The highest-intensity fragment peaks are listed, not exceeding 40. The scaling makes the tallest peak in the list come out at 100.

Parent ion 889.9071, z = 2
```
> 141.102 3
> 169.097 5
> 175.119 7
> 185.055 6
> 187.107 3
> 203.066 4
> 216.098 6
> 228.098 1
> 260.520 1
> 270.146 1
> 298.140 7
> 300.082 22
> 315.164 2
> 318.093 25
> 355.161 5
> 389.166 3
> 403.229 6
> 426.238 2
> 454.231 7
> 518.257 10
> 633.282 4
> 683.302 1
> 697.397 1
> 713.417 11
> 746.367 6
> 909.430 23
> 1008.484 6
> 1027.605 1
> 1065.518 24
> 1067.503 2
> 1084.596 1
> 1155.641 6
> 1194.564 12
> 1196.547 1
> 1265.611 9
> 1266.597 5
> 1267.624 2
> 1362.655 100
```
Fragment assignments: 175.119: y1, 403.229: y3, 518.257: y4, 633.282: y5, 746.367: y6, 909.430: y7, 1065.518: y9, 1194.564: y10, 1362.655: y12, 203.066: b2, 318.093: b3, 185.055: b2-18, 300.082: b3-18, 141.102: int(PA-28), 169.097: int(PA), 298.140: int(PAE), 355.161: int(PAEG), 454.231: int(PAEGV)
Plausible peptides:
* DSDVPAEGVYLDDLDR (prob. 0.99)
Modifications: none
Mass error: -0.6 ppm
Intensity explained: 81%
Backbone bonds with an ion: 11 of 15
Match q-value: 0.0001
From protein: phosphatidate phosphatase (LOC113496963, A0A7E5VVL8)
Residues: 423-438
Residues whose order the peaks leave open: D1-S2, P5-A6, G8-V9, L14-D15

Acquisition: Species in the dataset: Spodoptera frugiperda and Trichoplusia ni. Recorded for this sample: strain: High Five; material: cells; extract: tryptic peptides, high pH reversed-phase prefractionated; method: MaxQuant Andromeda peak list, HCD FTMS. Enzymatic digestion was performed using trypsin. Note that fragments of known charge are reported as if singly charged.